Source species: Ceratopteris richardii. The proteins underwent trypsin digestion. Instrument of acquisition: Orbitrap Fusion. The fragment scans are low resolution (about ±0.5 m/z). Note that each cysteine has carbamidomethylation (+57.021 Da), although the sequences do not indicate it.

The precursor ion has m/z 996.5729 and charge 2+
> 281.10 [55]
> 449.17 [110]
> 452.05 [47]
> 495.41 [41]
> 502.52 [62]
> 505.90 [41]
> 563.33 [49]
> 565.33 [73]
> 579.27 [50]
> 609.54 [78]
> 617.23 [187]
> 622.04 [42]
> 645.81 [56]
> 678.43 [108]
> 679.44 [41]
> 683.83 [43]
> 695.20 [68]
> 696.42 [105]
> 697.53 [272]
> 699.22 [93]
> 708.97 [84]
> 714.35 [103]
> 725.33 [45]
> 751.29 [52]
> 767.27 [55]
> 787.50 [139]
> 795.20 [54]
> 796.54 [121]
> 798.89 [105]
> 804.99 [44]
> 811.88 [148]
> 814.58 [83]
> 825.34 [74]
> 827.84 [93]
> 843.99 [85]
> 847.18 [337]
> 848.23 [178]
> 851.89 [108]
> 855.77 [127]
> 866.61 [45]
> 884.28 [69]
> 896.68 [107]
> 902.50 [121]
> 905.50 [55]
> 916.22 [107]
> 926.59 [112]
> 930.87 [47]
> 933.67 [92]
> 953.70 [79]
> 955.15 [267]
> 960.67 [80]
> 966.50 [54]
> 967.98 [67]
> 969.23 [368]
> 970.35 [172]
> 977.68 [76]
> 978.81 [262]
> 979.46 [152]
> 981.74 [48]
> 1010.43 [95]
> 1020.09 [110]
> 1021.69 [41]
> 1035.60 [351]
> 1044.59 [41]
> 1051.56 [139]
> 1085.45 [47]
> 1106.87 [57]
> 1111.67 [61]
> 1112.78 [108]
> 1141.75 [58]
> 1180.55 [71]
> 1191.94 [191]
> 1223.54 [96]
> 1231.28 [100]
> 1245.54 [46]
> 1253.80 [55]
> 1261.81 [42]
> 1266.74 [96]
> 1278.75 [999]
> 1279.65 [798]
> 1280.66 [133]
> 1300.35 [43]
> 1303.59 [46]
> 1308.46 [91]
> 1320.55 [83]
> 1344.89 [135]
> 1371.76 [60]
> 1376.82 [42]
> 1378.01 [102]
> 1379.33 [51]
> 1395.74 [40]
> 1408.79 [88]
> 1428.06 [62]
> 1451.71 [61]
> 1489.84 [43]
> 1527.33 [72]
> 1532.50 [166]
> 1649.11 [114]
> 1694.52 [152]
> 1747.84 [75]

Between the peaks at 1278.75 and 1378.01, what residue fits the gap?
The residue mass of valine (V) is 99.07, which matches the gap of 99.26.

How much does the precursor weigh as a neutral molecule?
Subtract 1.00728 from the m/z and multiply the result by 2: 1991.131 Da.

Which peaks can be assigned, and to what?
y6 = 699.22, y12 = 1278.75, y13 = 1378.01, y17(2+) = 902.50, b7 = 714.35, b12 = 1180.55, b14 = 1408.79, y8-NH3 = 866.61, y12-NH3 = 1261.81, b7-H2O = 696.42, y12 13C = 1279.65

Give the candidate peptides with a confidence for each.
STITVLVPPNSALDPLVQK (almost certain)

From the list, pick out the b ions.
b7, b12 and b14.

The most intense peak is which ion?
mz=1278.75; ion=y12; description=the last 12 residues (PPNSALDPLVQK), charge 1+